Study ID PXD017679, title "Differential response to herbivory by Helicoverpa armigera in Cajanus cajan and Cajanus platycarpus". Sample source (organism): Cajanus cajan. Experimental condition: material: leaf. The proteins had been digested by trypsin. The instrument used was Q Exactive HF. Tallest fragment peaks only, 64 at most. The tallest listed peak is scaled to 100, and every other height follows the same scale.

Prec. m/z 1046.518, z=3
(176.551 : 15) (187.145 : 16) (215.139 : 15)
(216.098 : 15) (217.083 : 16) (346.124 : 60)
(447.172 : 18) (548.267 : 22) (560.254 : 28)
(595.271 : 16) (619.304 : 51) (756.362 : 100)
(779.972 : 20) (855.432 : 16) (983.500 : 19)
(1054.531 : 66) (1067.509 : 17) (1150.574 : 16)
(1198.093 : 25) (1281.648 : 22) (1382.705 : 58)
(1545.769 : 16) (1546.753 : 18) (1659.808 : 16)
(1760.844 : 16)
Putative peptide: LTSEEIAFISQSATNYTNLAQVHAAENSK
Chance of being right: 0.99
Mods: none | Calculated monoisotopic mass: 3136.5313 Da | Bond coverage: 14 of 28 | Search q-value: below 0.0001 | Observed mass: 3136.532 Da | Order not shown by the fragments: L1-T2, S3-E5, I6-I9, S10-A13, N18-L19, A25-K29
Peak labels: 756.362 -> y7; 1054.531 -> y10; 346.124 -> int SEE; 1382.705 -> y13; 619.304 -> y6; 560.254 -> b5; 1281.648 -> y12; 548.267 -> y5; 983.500 -> y9; 447.172 -> int TSEE; 1067.509 -> y20 2+; 1545.769 -> y14; 217.083 -> int SE; 855.432 -> y8; 1760.844 -> y16; 187.145 -> a2; 1150.574 -> y11-NH3; 1659.808 -> y15; 215.139 -> b2; 216.098 -> int SQ